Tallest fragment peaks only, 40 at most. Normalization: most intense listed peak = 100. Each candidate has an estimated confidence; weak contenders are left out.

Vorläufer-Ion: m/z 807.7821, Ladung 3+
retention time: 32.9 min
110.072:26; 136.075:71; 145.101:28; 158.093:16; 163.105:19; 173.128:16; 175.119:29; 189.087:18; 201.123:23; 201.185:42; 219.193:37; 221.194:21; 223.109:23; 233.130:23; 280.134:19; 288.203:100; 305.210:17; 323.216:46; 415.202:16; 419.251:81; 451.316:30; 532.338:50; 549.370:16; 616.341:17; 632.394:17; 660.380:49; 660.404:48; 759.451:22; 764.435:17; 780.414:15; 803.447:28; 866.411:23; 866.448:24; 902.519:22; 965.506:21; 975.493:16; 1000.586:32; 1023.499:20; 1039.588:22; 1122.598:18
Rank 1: [iTRAQ8plex]-AGIQEVHFLPFNPTDK[iTRAQ8plex] [0.80]
Neutral mass: 2420.324 Da
Fragment annotation: 451.316 (y1); 764.435 (y4); 1122.598 (y7); 803.447 (b5); 902.519 (b6); 1039.588 (b7); 110.072 (Imm-H); 305.210 (tag ion)

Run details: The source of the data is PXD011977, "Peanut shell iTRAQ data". Derived from Arachis hypogaea. Enzymatic digestion was performed using trypsin. Tandem mass spectra were obtained on TripleTOF 5600.